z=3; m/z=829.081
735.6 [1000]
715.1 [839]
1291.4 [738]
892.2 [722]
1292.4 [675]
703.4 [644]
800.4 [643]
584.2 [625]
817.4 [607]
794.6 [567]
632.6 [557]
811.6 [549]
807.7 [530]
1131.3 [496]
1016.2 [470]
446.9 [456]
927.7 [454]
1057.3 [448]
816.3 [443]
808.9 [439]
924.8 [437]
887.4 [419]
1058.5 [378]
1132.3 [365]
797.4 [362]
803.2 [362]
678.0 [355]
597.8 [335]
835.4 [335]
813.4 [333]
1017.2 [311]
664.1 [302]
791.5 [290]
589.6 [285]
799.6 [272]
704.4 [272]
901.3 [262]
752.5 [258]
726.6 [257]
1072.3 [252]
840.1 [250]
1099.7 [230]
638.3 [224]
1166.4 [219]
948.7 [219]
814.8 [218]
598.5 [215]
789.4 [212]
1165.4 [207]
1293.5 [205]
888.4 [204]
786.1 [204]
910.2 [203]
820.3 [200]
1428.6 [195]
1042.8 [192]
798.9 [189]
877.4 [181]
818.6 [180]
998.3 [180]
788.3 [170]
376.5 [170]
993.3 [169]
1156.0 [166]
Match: [TMT6plex]-IGTHNGTFHC[Carbamidomethyl]DEALAC[Carbamidomethyl]ALLR
Estimated confidence: 0.99
Molecular formula: C103[13C]4H170N31[15N]O32S2
Intensity explained: 54%
Protein's organism: Homo sapiens
Neutral mass: 2484.221 Da
Order not fixed by the main ion series: G2-T3, G6-T7, C16-A17
Peak labels:
703.4 y6+
816.3 y7+
887.4 y8+
1016.2 y9+
1131.3 y10+
1291.4 y11+
1428.6 y12+
788.3 y13++
924.8 y16++
993.3 y17++
1072.3 y19++
638.3 b4+
376.5 b5++
910.2 b7+
1057.3 b8+
597.8 b9++
678.0 b10++
735.6 b11++
799.6 b12++
835.4 b13++
927.7 b15++
1042.8 b17++
1099.7 b18++
1156.0 b19++
715.1 y12++ or y19+++
892.2 b14++ or b7-H2O+
998.3 y9-H2O+ or b16-H2O++
704.4 y6+ isotope
888.4 y8+ isotope
1017.2 y9+ isotope
1132.3 y10+ isotope
1292.4 y11+ isotope

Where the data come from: The sample was obtained from Homo sapiens. Recorded for this sample: run type: fraction series; material: hiPSC-derived pancreatic endocrine cells and adult pancreatic islets (mixed in TMT pool); extract: basic pH reversed-phase peptide fraction. The protease used was trypsin. Spectra from Orbitrap Fusion, fragmentation method CID. MS2 resolution: low (0.5 m/z tolerance).